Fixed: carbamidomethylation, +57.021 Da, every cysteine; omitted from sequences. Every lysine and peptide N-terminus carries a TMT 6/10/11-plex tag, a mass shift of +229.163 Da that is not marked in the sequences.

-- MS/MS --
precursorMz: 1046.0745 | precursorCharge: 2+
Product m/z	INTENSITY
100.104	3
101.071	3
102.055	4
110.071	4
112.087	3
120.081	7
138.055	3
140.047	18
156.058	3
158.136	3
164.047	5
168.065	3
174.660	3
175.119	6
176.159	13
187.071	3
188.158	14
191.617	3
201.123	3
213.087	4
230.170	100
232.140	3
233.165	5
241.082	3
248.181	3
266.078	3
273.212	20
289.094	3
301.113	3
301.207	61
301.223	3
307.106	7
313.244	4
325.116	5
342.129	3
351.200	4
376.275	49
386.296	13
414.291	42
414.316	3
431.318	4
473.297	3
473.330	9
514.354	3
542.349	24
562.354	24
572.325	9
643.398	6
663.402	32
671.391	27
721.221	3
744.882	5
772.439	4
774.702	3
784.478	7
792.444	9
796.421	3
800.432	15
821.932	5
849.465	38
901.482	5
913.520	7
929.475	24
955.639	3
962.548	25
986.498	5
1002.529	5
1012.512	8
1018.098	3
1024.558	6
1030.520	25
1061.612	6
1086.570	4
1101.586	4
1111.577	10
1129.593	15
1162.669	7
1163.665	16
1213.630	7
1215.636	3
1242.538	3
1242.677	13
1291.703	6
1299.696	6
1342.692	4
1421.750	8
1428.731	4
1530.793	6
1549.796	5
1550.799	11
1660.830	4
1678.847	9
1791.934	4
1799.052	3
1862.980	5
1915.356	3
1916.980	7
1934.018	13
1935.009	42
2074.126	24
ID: AIQEEETVIGETWK [99%]
Modifications: only the fixed ones | Error: +2.1 ppm | Intensity explained: 62% | Cleavages seen: 13 of 13 | Order taken from the database: none
Peaks accounted for: immonium Q (101.071), immonium E (102.055), internal GE (187.071), internal TV (201.123), cleaved tag (230.170), a(1) (273.212), b(1) (301.207), y(1) (376.275), a(2) (386.296), b(2) (414.291), a(3) (514.354), b(3) (542.349), y(2) (562.354), a(4) (643.398), y(3) (663.402), b(4) (671.391), a(5) (772.439), y(4) (792.444), b(5) (800.432), y(5) (849.465), a(6) (901.482), b(6) (929.475), y(6) (962.548), a(7) (1002.529), b(7)-H2O (1012.512), b(7) (1030.520), y(7) (1061.612), b(8)-H2O (1111.577), b(8) (1129.593), y(8) (1162.669), b(9) (1242.677), y(9) (1291.703), b(10) (1299.696), b(11) (1428.731), y(11) (1549.796), y(12)-NH3 (1660.830)

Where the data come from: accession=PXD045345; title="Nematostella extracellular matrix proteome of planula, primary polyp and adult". The sample material stems from Nematostella vectensis. Proteins were subjected to digestion with trypsin. What were the spectra measured on? Q Exactive.